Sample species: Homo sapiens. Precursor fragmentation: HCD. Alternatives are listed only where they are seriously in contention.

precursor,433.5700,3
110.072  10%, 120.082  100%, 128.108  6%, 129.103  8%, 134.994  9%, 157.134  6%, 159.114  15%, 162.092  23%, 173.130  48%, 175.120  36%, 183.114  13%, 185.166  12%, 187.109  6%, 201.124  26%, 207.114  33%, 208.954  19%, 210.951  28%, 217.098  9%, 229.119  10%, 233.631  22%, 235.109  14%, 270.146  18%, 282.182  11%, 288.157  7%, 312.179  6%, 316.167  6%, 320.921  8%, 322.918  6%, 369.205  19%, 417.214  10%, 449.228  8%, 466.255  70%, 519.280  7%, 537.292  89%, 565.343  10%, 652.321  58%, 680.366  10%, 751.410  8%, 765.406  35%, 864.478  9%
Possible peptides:
  (+43.01)-YITIIDAPGHR, probability 99%
Monoisotopic mass: 1297.6779 Da
Precursor mass error: +7.9 ppm
Protein: Elongation factor 1-alpha 2 (EEF1A2, Q05639)
Measured neutral mass: 1297.688 Da
Stretches of unproven order: Y1-I4
Ion assignments:
110.072  10% [imm(H)], 120.082  100% [?], 128.108  6% [?], 129.103  8% [?], 134.994  9% [?], 157.134  6% [?], 159.114  15% [?], 162.092  23% [?], 173.130  48% [?], 175.120  36% [y(1)], 183.114  13% [?], 185.166  12% [?], 187.109  6% [?], 201.124  26% [int(ID-CO)], 207.114  33% [?], 208.954  19% [?], 210.951  28% [?], 217.098  9% [?], 229.119  10% [int(ID)], 233.631  22% [y(4)(2+)], 235.109  14% [?], 270.146  18% [?], 282.182  11% [?], 288.157  7% [?], 312.179  6% [y(2)], 316.167  6% [?], 320.921  8% [?], 322.918  6% [?], 369.205  19% [y(3)], 417.214  10% [?], 449.228  8% [y(4)-NH3], 466.255  70% [y(4)], 519.280  7% [?], 537.292  89% [y(5)], 565.343  10% [?], 652.321  58% [y(6)], 680.366  10% [?], 751.410  8% [?], 765.406  35% [y(7)], 864.478  9% [?]